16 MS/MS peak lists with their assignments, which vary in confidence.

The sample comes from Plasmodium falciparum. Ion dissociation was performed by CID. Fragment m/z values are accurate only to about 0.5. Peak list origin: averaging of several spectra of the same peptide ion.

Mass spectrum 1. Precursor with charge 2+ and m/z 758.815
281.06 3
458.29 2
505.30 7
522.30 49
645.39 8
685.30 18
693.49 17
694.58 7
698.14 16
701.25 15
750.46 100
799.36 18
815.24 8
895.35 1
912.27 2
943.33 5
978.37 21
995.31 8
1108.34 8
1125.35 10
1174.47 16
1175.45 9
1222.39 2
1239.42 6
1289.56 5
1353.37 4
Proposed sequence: NNNNNM[Oxidation]NYFNNK, probability 0.90
Intensity explained: 52%
Assigned peaks:
522.30 y4
685.30 y5
799.36 y6
1174.47 y9
995.31 b8
505.30 y4-NH3
701.25 b6-NH3
815.24 b7-NH3
978.37 b8-NH3
1125.35 b9-NH3
1239.42 b10-NH3
1353.37 b11-NH3
1175.45 y9 isotope

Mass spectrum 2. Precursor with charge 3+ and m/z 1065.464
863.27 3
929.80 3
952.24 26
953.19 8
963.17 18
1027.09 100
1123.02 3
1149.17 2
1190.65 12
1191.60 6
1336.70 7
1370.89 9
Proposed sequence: S[Phospho]SSDKDENTIDYGNHDFPC[Carbamidomethyl]NPAPPVPIK, probability 0.15 / SS[Phospho]SDKDENTIDYGNHDFPC[Carbamidomethyl]NPAPPVPIK, probability 0.15 / SSS[Phospho]DKDENTIDYGNHDFPC[Carbamidomethyl]NPAPPVPIK, probability 0.15 / SSSDKDENT[Phospho]IDYGNHDFPC[Carbamidomethyl]NPAPPVPIK, probability 0.10
Too few site-determining ions to place the modification firmly.
Assigned peaks for the first candidate:
1336.70 y12
952.24 y25^3+
929.80 b16^2+
863.27 b15-H2O^2+
1123.02 b19-H2O^2+
1370.89 b25-H3PO4^2+

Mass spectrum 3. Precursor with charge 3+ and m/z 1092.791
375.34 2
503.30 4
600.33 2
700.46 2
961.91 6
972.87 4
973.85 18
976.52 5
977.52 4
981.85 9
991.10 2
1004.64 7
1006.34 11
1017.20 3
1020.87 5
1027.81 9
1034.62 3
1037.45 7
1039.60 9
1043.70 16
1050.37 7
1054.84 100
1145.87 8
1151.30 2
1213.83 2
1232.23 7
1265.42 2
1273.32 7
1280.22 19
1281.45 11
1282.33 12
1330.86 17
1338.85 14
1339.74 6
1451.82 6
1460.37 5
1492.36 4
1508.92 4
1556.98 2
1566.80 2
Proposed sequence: MENQNTGNDVNSGNS[Phospho]ENAEKSEQSEKVEK, probability 0.25 / MENQNTGNDVNS[Phospho]GNSENAEKSEQSEKVEK, probability 0.25 / MENQNTGNDVNSGNSENAEKS[Phospho]EQSEKVEK, probability 0.25 / MENQNTGNDVNSGNSENAEKSEQS[Phospho]EKVEK, probability 0.10
Too few site-determining ions to place the modification firmly.
Assigned peaks for the first candidate:
976.52 y8
1280.22 y23^2+
1330.86 y24^2+
1508.92 y27^2+
1006.34 y27^3+
1043.70 b19^2+
1151.30 b21^2+
981.85 y18-H3PO4^2+
1145.87 y21-H3PO4^2+
1034.62 b19-H2O^2+
1338.85 y25-H3PO4^2+ or b25-H3PO4^2+

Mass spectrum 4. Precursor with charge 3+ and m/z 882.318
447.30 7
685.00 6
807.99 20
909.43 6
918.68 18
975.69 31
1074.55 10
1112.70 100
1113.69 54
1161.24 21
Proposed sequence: S[Phospho]S[Phospho]SC[Carbamidomethyl]NNSHLSYSSFDNNHGNEK, probability 0.10 / S[Phospho]SS[Phospho]C[Carbamidomethyl]NNSHLSYSSFDNNHGNEK, probability 0.10 / SS[Phospho]S[Phospho]C[Carbamidomethyl]NNSHLSYSSFDNNHGNEK, probability 0.10
Too few site-determining ions to place the modification firmly.
Assigned peaks for the first candidate:
447.30 y4
1074.55 y9
1161.24 y10
918.68 y16^2+
975.69 y17^2+
1112.70 y19^2+

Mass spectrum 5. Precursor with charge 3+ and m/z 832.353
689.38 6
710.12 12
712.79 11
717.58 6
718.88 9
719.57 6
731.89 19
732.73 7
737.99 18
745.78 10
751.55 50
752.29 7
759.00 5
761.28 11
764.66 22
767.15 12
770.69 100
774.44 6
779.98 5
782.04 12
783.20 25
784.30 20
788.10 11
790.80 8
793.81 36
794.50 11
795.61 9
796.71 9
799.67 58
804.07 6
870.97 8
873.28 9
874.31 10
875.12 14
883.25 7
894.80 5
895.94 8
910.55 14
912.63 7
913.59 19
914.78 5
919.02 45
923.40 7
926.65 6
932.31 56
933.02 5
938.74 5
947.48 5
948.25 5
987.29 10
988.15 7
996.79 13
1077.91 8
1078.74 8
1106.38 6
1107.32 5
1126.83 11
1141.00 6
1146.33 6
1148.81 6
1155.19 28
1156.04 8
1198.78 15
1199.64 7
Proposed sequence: VSGPYENSENSNVTSES[Phospho]EETKK, probability 0.30 / VSGPYENSENSNVTS[Phospho]ESEETKK, probability 0.20 / VSGPYENSENSNVTSESEET[Phospho]KK, probability 0.15 / VSGPYENSENSNVT[Phospho]SESEETKK, probability 0.10
Too few site-determining ions to place the modification firmly.
Assigned peaks for the first candidate:
710.12 y12^2+
767.15 y13^2+
875.12 y15^2+
932.31 y16^2+
996.79 y17^2+
1077.91 y18^2+
1126.83 y19^2+
751.55 y19^3+
1155.19 y20^2+
770.69 y20^3+
1198.78 y21^2+
783.20 b15^2+ or y6-H2O
799.67 precursor-H3PO4^3+

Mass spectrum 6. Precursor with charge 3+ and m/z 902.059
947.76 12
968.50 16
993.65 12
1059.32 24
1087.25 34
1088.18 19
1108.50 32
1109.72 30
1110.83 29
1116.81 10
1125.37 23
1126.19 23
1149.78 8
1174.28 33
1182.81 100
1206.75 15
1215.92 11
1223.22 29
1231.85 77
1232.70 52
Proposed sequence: NKDETYEIDS[Phospho]TVENDSHDGSLKK, probability 0.25 / NKDETYEIDSTVENDS[Phospho]HDGSLKK, probability 0.20 / NKDETYEIDSTVENDSHDGS[Phospho]LKK, probability 0.20 / NKDETYEIDST[Phospho]VENDSHDGSLKK, probability 0.15
Too few site-determining ions to place the modification firmly.
Assigned peaks for the first candidate:
1059.32 y18^2+
1174.28 y20^2+
1231.85 y21^2+
993.65 b8
1108.50 b9
1087.25 b18^2+
1215.92 b21^2+
1182.81 y21-H3PO4^2+
1149.78 b20-H2O^2+
968.50 y9-H2O or y17-H2O^2+

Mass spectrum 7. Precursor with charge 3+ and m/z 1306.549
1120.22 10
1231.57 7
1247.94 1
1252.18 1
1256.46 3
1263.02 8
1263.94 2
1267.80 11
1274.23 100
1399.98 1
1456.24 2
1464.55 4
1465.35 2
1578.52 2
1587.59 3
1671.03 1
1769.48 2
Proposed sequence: ALYDS[Phospho]DMDENTNQLHNNEHHTNQHHANVHHHK, probability 0.30 / ALY[Phospho]DSDMDENTNQLHNNEHHTNQHHANVHHHK, probability 0.15 / ALYDSDMDENTNQLHNNEHHT[Phospho]NQHHANVHHHK, probability 0.05 / ALYDSDMDENT[Phospho]NQLHNNEHHTNQHHANVHHHK, probability 0.05
Too few site-determining ions to place the modification firmly.
Assigned peaks for the first candidate:
1464.55 y24^2+
1587.59 y26^2+
1120.22 b9
1231.57 b21-H3PO4^2+
1274.23 precursor-H3PO4^3+

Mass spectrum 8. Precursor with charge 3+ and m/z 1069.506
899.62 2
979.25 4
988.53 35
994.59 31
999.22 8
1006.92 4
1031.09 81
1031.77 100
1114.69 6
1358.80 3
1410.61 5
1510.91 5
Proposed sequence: TGS[Phospho]VEAHHVVHIKDNGSEDKSHENMLKK, probability 0.20 / TGSVEAHHVVHIKDNGS[Phospho]EDKSHENMLKK, probability 0.20 / T[Phospho]GSVEAHHVVHIKDNGSEDKSHENMLKK, probability 0.10 / TGSVEAHHVVHIKDNGSEDKS[Phospho]HENMLKK, probability 0.10
Too few site-determining ions to place the modification firmly.
Assigned peaks for the first candidate:
1114.69 y9
1358.80 y11
1410.61 b25^2+
988.53 b27-H3PO4^3+

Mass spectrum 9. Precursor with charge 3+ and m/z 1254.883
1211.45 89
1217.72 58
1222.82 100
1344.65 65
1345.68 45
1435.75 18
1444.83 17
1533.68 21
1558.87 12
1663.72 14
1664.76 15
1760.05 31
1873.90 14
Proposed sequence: MNNNS[Phospho]DHLQQNGVMNLNSNNVENNNNNNSVVVK, probability 0.30 / MNNNSDHLQQNGVMNLNS[Phospho]NNVENNNNNNSVVVK, probability 0.20
Too few site-determining ions to place the modification firmly.
Assigned peaks for the first candidate:
1344.65 y12
1435.75 y26^2+
1211.45 y32^3+
1663.72 b14
1345.68 y12 isotope
1664.76 b14 isotope

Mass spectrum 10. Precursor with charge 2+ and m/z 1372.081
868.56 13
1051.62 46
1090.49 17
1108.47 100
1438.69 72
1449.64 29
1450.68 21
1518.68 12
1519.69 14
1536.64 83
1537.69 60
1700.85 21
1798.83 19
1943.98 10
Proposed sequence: C[Pyro-carbamidomethyl]GSTVITDQYVSGQDNS[Phospho]EHVVQEK, probability 0.60 / C[Pyro-carbamidomethyl]GSTVITDQYVS[Phospho]GQDNSEHVVQEK, probability 0.25
Too few site-determining ions to place the modification firmly.
Taxon: Plasmodium falciparum
Assigned peaks for the first candidate:
868.56 y7
1449.64 y12
1536.64 y13
1798.83 y15
1108.47 b10
1051.62 y9-H3PO4
1438.69 y13-H3PO4
1518.68 y13-H2O
1519.69 y13-NH3
1700.85 y15-H3PO4
1943.98 y17-H3PO4
1090.49 b10-H2O
1450.68 y12 isotope
1537.69 y13 isotope

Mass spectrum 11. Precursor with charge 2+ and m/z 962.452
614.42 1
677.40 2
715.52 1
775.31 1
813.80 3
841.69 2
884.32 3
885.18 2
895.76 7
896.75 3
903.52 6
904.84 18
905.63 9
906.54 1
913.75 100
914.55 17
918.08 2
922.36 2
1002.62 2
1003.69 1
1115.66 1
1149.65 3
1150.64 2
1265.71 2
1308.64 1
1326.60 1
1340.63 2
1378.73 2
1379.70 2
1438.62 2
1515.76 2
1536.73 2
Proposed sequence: S[Phospho]IQHNDFVTSTQPLTR, probability 0.99
Intensity explained: 63%
Assigned peaks:
614.42 y5
903.52 y8
1002.62 y9
1149.65 y10
1378.73 y12
775.31 b6
922.36 b7
1438.62 b12
677.40 b6-H3PO4
1340.63 b12-H3PO4
913.75 precursor-H3PO4^2+
1003.69 y9 isotope
1150.64 y10 isotope
1379.70 y12 isotope

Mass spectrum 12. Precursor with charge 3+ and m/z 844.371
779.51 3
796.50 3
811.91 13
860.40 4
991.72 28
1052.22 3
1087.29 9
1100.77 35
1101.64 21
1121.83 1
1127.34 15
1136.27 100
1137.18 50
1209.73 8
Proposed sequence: LFASMNDYNS[Phospho]PNKLFSEQMSK, probability 0.55 / LFASMNDYNSPNKLFSEQMS[Phospho]K, probability 0.15 / LFASMNDYNSPNKLFS[Phospho]EQMSK, probability 0.15
Too few site-determining ions to place the modification firmly.
Assigned peaks for the first candidate:
991.72 y16^2+
1136.27 y19^2+
1209.73 y20^2+
779.51 b7
1087.29 y19-H3PO4^2+
1100.77 y18^2+ or b19-H3PO4^2+
1127.34 y19-H2O^2+ or y19-NH3^2+
811.91 precursor-H3PO4^3+

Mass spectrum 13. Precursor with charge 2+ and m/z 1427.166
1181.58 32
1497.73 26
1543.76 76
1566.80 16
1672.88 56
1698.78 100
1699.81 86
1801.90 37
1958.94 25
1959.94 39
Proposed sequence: VTNFDKSPYEEWSDFLETYQNLK, probability 0.60
Assigned peaks:
1543.76 y12
1672.88 y13
1801.90 y14
1181.58 b10
1698.78 b14
1958.94 b16
1566.80 b13-NH3
1699.81 b14 isotope

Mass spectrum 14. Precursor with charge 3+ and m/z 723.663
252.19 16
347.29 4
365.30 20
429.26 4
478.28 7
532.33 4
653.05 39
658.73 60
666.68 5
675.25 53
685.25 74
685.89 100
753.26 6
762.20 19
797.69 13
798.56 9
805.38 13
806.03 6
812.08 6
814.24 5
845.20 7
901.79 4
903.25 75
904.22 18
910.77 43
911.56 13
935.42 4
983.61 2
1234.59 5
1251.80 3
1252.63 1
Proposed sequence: NHILAPTQEDDS[Phospho]IKS[Phospho]KGR, probability 0.55 / NHILAPT[Phospho]QEDDSIKS[Phospho]KGR, probability 0.30 / NHILAPT[Phospho]QEDDS[Phospho]IKSKGR, probability 0.05
Too few site-determining ions to place the modification firmly.
Assigned peaks for the first candidate:
935.42 y7
903.25 y15^2+
685.89 y17^3+
252.19 b2
365.30 b3
478.28 b4
1234.59 b11
429.26 y4-H3PO4
753.26 y12-H2O^2+
797.69 y14-H3PO4^2+
910.77 y16-H3PO4^2+
347.29 b3-H2O
762.20 y12^2+ or y13-H3PO4^2+

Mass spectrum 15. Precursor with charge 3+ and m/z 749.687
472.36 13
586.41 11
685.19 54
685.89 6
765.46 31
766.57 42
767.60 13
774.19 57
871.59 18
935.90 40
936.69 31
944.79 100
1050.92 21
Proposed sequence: FNDILLNENKT[Phospho]LS[Phospho]LTHSK, probability 0.20 / FNDILLNENKTLS[Phospho]LTHS[Phospho]K, probability 0.20 / FNDILLNENKT[Phospho]LSLTHS[Phospho]K, probability 0.15 / FNDILLNENKTLSLT[Phospho]HS[Phospho]K, probability 0.10
Too few site-determining ions to place the modification firmly.
Assigned peaks for the first candidate:
472.36 y4
766.57 y12^2+
935.90 y15^2+
774.19 y13-H3PO4^2+
944.79 y16-H3PO4^2+
586.41 b5-NH3
1050.92 b17^2+ or y17^2+

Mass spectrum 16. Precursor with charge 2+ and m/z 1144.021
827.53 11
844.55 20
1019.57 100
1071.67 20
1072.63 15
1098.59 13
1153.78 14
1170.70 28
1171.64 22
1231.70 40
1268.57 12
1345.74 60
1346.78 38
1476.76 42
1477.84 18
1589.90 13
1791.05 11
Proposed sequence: S[Phospho]LSESNLMNLVC[Carbamidomethyl]ELNNIEK, probability 0.50 / SLS[Phospho]ESNLMNLVC[Carbamidomethyl]ELNNIEK, probability 0.30 / SLSES[Phospho]NLMNLVC[Carbamidomethyl]ELNNIEK, probability 0.05
Too few site-determining ions to place the modification firmly.
Taxon: Plasmodium falciparum
Assigned peaks for the first candidate:
1019.57 y8
1231.70 y10
1345.74 y11
1476.76 y12
1589.90 y13
1791.05 y15
1268.57 b11
844.55 b8-H3PO4
1071.67 b10-H3PO4
1170.70 b11-H3PO4
1072.63 b10-H3PO4 isotope
1171.64 b11-H3PO4 isotope
1346.78 y11 isotope
1477.84 y12 isotope